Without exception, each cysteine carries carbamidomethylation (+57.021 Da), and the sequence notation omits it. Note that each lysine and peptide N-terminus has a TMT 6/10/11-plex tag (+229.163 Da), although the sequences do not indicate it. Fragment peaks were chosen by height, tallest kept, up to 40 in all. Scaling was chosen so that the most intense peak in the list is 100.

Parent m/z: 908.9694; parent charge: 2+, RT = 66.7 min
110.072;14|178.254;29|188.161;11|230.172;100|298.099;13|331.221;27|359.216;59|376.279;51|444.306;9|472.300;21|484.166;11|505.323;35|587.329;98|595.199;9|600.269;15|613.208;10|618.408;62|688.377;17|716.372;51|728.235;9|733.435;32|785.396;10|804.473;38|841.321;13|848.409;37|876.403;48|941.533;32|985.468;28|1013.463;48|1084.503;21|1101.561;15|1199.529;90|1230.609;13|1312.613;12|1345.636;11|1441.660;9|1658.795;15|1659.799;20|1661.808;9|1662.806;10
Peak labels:
m/z 110.072: H immonium
m/z 230.172: tag ion
m/z 298.099: internal CH
m/z 331.221: a1
m/z 359.216: b1
m/z 376.279: y1
m/z 444.306: a2
m/z 472.300: b2
m/z 484.166: internal CHAD
m/z 505.323: y2
m/z 587.329: b3
m/z 600.269: b8++
m/z 618.408: y3
m/z 688.377: a4
m/z 716.372: b4
m/z 733.435: y4
m/z 804.473: y5
m/z 848.409: a5
m/z 876.403: b5
m/z 941.533: y6
m/z 985.468: a6
m/z 1013.463: b6
m/z 1084.503: b7
m/z 1101.561: y7
m/z 1199.529: b8
m/z 1230.609: y8
m/z 1312.613: b9
m/z 1345.636: y9
m/z 1441.660: b10
Putative peptide: ELDECHADIEK (confident)
Calculated monoisotopic mass: 1815.9079 Da
Mass error: +9.0 ppm
Explained intensity: 88%
Protein match: Phage shock protein A, PspA (Dhaf_3075, B8G037)

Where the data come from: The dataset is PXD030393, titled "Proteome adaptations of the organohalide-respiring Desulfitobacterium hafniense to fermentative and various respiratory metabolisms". Sample species: Desulfitobacterium hafniense DCB-2. Sample details: strain: DCB-2; material: cells; extract: OFF-Gel peptide fraction; fraction: 01. Digestion: trypsin. For these measurements the instrument was Orbitrap Fusion Lumos and fragmentation was done by HCD.